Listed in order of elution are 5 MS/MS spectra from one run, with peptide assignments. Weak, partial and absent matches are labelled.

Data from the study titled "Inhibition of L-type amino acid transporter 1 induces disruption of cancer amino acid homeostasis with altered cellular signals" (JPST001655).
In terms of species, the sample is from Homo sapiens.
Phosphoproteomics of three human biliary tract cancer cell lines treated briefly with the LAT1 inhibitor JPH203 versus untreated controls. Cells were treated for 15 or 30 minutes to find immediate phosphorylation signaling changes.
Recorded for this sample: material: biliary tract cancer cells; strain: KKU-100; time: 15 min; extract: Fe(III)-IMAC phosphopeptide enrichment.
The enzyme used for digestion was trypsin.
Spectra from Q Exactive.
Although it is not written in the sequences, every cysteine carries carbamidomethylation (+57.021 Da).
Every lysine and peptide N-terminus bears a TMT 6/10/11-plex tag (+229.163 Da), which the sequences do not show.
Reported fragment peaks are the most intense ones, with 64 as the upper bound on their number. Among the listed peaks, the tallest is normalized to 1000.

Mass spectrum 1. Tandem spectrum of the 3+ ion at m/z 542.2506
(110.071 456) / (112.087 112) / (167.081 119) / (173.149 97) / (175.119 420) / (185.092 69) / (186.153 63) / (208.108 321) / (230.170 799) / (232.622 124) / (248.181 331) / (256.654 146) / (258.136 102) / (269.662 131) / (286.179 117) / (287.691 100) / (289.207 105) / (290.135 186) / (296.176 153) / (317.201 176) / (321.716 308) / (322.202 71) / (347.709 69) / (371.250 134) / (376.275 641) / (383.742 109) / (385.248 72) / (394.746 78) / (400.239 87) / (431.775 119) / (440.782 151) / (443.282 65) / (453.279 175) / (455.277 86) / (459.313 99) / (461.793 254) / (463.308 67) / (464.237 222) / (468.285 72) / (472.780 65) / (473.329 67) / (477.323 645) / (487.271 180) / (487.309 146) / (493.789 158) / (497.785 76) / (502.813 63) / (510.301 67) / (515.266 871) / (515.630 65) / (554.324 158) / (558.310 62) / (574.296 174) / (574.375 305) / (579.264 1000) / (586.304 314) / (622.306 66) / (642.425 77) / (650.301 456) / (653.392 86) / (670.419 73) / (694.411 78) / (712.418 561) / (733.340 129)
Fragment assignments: whole tag (230.170); y3(2+) (287.691); a1 (289.207); b1 (317.201); y4-98(2+) (322.202); y1 (376.275); b2-64 (400.239); y2-18 (459.313); b2 (464.237); y2 (477.323); b3-64 (515.266); y3 (574.375); b3 (579.264); b4-64 (586.304); a4 (622.306); b4 (650.301); b5-64 (733.340)
Best match: SM(+15.99)DAM(+15.99)SS(+79.97)PTK
Confidence: very likely
Not ruled out: SM(+15.99)DAM(+15.99)S(+79.97)SPTK - long shot
Mods: oxidation on M2, oxidation on M5 and phosphorylation on S7; Chemical formula: C57[13C]8H112N13[15N]2O26PS2; Bond coverage: 7 of 9; From protein: Microtubule-actin cross-linking factor 1, isoforms 1/2/3/4/5 (MACF1, Q9UPN3)

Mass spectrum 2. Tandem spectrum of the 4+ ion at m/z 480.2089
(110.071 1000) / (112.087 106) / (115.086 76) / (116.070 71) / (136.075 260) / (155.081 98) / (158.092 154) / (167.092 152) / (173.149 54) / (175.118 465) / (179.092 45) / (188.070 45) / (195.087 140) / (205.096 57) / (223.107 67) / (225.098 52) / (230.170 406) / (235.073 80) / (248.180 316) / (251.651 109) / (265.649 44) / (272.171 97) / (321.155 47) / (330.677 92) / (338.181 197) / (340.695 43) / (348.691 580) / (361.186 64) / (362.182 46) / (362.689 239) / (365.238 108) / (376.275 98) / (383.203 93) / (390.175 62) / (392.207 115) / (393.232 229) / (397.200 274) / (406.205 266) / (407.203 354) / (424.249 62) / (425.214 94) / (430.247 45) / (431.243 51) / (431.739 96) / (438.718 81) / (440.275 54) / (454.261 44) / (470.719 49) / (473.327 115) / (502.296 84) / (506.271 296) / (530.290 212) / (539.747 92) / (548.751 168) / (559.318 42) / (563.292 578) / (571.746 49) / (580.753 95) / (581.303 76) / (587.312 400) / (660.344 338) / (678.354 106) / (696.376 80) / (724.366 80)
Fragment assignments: imm(H) (110.071); imm(R-17) (112.087); imm(Y) (136.075); internal-PG (155.081); y1-17 (158.092); internal-HG-28 (167.092); y1 (175.118); internal-HG (195.087); internal-HS (225.098); whole tag (230.170); internal-SM(+15.99) (235.073); b2(2+) (265.649); y2-17 (321.155); y6-98(2+) (330.677); y2 (338.181); b4(2+) (362.689); a1 (365.238); b1 (393.232); b5-18(2+) (397.200); b5(2+) (406.205); y3-98 (407.203); b6-18(2+) (470.719); a2 (502.296); y4-98 (506.271); b2 (530.290); a3 (559.318); y5-98 (563.292); b8-18(2+) (571.746); b8(2+) (580.753); b3 (587.312); y6-98 (660.344); a4 (696.376); b4 (724.366)
Best match: YHGHSM(+15.99)SDPGVS(+79.97)YR
Confidence: very likely
Not ruled out: YHGHSM(+15.99)S(+79.97)DPGVSYR - long shot
Mods: oxidation on M6 and phosphorylation on S12; Chemical formula: C76[13C]4H118N22[15N]O28PS; Bond coverage: 8 of 13

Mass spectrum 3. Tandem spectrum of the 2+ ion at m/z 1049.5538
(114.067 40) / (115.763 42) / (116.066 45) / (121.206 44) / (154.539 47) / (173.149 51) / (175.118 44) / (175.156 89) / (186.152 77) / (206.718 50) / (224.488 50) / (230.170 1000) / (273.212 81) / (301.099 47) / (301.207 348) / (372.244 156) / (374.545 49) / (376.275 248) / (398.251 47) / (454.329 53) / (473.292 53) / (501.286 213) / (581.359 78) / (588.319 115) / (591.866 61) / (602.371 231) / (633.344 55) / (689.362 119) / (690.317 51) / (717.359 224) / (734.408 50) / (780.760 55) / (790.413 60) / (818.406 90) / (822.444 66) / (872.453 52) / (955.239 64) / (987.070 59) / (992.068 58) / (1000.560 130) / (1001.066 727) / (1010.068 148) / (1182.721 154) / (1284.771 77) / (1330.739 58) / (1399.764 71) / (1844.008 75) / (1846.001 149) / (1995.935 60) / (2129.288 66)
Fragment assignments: whole tag (230.170); a1 (273.212); b1 (301.207); b2 (372.244); y1 (376.275); a3 (473.292); b3 (501.286); b4 (588.319); y7-98(2+) (591.866); y3 (602.371); a5 (689.362); b5 (717.359); y10-18(2+) (790.413); b6 (818.406); precursor-98(2+) (1000.560); y7-98 (1182.721)
Best match: AAESETPGKS(+79.97)PEK
Confidence: near certain
Mods: phosphorylation on S10; Chemical formula: C79[13C]12H152N18[15N]3O32P; Bond coverage: 8 of 12; From protein: Ribosomal L1 domain-containing protein 1 (RSL1D1, O76021)

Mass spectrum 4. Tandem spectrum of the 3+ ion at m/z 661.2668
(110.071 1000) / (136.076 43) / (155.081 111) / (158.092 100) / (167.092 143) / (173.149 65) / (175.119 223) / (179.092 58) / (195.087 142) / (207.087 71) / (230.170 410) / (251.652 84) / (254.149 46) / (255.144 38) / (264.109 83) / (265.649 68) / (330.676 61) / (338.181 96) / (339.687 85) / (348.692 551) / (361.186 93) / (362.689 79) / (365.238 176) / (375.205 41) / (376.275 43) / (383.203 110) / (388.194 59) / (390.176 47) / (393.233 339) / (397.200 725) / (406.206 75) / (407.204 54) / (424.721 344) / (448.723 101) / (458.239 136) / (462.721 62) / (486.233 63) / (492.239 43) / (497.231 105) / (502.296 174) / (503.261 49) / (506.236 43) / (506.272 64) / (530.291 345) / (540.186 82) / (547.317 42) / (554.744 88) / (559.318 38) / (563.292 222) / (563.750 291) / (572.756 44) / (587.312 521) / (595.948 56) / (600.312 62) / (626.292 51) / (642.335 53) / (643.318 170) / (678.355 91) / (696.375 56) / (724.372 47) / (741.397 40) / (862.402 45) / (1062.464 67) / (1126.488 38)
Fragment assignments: imm(H) (110.071); imm(Y) (136.076); internal-PG (155.081); y1-17 (158.092); internal-HG-28 (167.092); y1 (175.119); internal-HG (195.087); whole tag (230.170); internal-PGV (254.149); b2(2+) (265.649); y6-98(2+) (330.676); y2 (338.181); b4(2+) (362.689); a1 (365.238); y7-98(2+) (388.194); b1 (393.233); b5-98(2+) (397.200); y3-98 (407.204); b6-98(2+) (462.721); a2 (502.296); b7-98(2+) (506.236); y4-98 (506.272); b2 (530.291); a3 (559.318); y5-98 (563.292); b8-98(2+) (563.750); b3 (587.312); a4 (696.375); b4 (724.372); y8-98 (862.402); b8-98 (1126.488)
Best match: YHGHS(+79.97)MSDPGVS(+79.97)YR
Confidence: near certain
Mods: phosphorylation on S5 and phosphorylation on S12; Chemical formula: C76[13C]4H119N22[15N]O30P2S; Bond coverage: 6 of 13

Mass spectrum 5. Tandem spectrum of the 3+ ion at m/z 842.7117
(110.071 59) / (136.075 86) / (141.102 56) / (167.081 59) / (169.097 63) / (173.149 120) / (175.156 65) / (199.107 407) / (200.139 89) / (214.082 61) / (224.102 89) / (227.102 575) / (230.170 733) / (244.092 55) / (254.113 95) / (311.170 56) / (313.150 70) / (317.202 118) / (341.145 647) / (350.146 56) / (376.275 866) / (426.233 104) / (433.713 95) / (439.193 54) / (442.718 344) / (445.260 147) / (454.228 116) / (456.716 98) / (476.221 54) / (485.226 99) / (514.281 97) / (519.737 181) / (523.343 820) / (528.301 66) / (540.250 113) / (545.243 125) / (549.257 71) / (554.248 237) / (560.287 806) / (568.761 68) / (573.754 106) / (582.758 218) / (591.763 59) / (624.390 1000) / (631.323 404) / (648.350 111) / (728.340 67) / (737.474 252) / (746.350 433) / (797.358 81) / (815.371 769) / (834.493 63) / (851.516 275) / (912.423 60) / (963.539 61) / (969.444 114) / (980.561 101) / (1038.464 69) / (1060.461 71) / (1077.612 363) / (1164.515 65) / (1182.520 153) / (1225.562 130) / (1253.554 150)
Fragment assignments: internal-AP-28 (141.102); internal-AP (169.097); internal-PE-28 (199.107); internal-PE (227.102); whole tag (230.170); internal-QD (244.092); b1 (317.202); internal-PEN (341.145); y1 (376.275); b2 (445.260); internal-PENL (454.228); y2 (523.343); b3 (560.287); y3 (624.390); b4 (631.323); b5-18 (728.340); y4 (737.474); b5 (746.350); b6-98 (815.371); y5-17 (834.493); y5 (851.516); b7-98 (912.423); y6-17 (963.539); b8-98 (969.444); y6 (980.561); y7 (1077.612)
Best match: SQDADS(+79.97)PGSS(+79.97)GAPENLTFK
Confidence: toss-up
Not ruled out: SQDADS(+79.97)PGS(+79.97)SGAPENLTFK - toss-up
From protein: Afadin (AFDN, P55196)